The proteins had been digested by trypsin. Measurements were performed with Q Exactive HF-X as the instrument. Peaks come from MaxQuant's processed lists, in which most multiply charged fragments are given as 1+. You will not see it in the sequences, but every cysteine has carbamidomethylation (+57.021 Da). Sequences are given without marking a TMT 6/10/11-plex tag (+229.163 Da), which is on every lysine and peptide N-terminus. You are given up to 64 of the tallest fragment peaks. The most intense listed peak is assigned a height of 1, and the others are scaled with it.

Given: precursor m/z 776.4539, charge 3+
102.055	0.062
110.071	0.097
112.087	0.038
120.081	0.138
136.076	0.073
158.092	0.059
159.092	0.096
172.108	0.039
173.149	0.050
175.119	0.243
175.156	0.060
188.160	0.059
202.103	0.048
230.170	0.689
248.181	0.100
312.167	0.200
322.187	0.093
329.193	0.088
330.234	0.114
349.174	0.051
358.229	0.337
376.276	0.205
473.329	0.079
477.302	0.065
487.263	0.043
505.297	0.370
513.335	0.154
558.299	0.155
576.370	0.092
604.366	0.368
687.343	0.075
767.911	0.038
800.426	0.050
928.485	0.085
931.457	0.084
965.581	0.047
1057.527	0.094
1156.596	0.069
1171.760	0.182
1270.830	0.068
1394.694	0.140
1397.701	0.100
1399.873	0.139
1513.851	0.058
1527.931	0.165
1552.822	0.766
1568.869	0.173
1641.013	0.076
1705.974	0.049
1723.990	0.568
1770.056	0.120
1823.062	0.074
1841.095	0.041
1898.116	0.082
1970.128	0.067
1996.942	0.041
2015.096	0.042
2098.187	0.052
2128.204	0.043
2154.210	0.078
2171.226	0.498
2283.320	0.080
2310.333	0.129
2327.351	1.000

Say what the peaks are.
  2327.351 precursor
  230.170 cleaved tag
  1723.990 y14
  505.297 b2
  604.366 b3
  358.229 b1
  175.119 y1
  312.167 y3-17
  1171.760 b6
  1527.931 b9
  558.299 y6
  1399.873 b8
  120.081 Imm-F
  1770.056 b11
  330.234 a1
  1057.527 y10
  576.370 a3
  329.193 y3
  928.485 y9
  1898.116 b13
  1641.013 b10
  687.343 y7
  1823.062 y15
  1156.596 y11
  1270.830 b7
  1970.128 y16
  477.302 a2
  102.055 Imm-E
  158.092 y1-17
  1513.851 y12
  800.426 y8
  1705.974 y14-18
  487.263 y5
  1841.095 b12
  112.087 Imm-R-17

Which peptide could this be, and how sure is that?
QFVPIKVEQIEAGTPGR - almost certain, 99%

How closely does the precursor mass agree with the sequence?
The calculated m/z equals 776.4544; accordingly, the error equals -0.7 ppm.

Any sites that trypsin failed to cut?
n = 1; after K6.

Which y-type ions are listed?
y1, y3, y5, y6, y7, y8, y9, y10, y11, y12, y14, y15 and y16.

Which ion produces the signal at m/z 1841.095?
m/z 1841.095 corresponds to b12, i.e. the first 12 residues (QFVPIKVEQIEA), charge 1+.